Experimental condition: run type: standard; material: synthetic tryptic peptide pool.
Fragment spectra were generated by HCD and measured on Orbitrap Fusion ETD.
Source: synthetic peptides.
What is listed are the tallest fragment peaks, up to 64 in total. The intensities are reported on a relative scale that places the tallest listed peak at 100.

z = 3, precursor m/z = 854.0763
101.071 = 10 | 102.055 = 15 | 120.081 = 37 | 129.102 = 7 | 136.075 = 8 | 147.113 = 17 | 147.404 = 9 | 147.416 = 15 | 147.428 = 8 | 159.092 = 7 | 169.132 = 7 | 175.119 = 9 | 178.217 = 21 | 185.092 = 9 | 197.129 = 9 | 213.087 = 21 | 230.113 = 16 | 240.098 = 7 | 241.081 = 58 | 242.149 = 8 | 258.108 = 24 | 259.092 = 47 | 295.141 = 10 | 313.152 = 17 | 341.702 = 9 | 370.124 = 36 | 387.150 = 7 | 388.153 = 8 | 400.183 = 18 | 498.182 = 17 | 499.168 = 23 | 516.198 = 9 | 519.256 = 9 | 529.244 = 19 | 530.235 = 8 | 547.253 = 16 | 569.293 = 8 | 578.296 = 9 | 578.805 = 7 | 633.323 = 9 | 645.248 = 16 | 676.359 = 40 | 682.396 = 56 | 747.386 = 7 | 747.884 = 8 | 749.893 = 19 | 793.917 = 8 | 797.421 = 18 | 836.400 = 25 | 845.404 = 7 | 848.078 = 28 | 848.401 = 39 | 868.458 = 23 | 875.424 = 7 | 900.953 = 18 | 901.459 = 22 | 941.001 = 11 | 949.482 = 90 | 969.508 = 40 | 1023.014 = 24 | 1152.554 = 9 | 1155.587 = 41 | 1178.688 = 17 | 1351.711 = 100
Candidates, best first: {"QEEEFPSQSFPVWTADHLKER": "99%"}
PTMs: none
Calculated monoisotopic mass: 2559.2030 Da
Precursor error: +1.6 ppm
Explained intensity: 79%
Backbone bonds with an ion: 13 of 20
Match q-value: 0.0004
Stretches of unproven order: Q1-E2, S7-S9, P11-V12, H17-E20
Marked peaks: {"a1": 101.071, "immonium E": 102.055, "immonium F": 120.081, "immonium W": 159.092, "int(PV-CO)": 169.132, "y1": 175.119, "int(PS)": 185.092, "int(PV)": 197.129, "a2": 230.113, "b2-H2O": 240.098, "b2-NH3": 241.081, "b2": 258.108, "int(EE)": 259.092, "int(PSQ-H2O)": 295.141, "int(PSQ)": 313.152, "y5++": 341.702, "b3-NH3": 370.124, "b3": 387.150, "int(PSQS)": 400.183, "b4-H2O": 498.182, "b4-NH3": 499.168, "b4": 516.198, "int(PSQSF)": 547.253, "y9-H2O++": 569.293, "y9++": 578.296, "y9++ isotope": 578.805, "b5-H2O": 645.248, "y11++": 676.359, "y5": 682.396, "y12++": 749.893, "y6": 797.421, "precursor-H2O+++": 848.078, "precursor-NH3+++": 848.401, "y7": 868.458, "y15++": 900.953, "y15++ isotope": 901.459, "y16++": 949.482, "y8": 969.508, "y17++": 1023.014, "y9": 1155.587, "y11": 1351.711}